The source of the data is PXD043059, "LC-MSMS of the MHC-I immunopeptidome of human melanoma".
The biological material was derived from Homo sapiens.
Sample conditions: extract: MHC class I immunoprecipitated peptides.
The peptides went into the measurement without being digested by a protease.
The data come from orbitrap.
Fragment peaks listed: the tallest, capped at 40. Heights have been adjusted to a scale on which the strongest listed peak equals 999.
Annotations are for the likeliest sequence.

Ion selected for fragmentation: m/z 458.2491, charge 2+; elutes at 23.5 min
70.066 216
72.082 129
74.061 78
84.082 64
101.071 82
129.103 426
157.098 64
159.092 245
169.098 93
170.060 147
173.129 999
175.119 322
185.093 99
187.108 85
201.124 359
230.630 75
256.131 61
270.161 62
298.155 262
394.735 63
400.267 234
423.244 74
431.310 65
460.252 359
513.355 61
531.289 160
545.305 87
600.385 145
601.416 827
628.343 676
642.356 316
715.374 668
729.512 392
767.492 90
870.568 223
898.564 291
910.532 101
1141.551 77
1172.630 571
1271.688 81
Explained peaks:
y1: 175.119
y4: 460.252
y4^2+: 230.630
y5: 531.289
y6: 628.343
y7: 715.374
b2: 201.124
a1: 74.061
a2: 173.129
int SP-CO: 157.098
int PA: 169.098
int SP: 185.093
int VS: 187.108
int SPA: 256.131
imm. P: 70.066
imm. V: 72.082
Assignment: TVSPAPTSR
Confidence: almost certain
Calculated monoisotopic mass: 914.4821 Da
Protein: Serine/threonine-protein kinase LMTK1 (AATK, Q6ZMQ8)
Location: 1338-1346
Species: Homo sapiens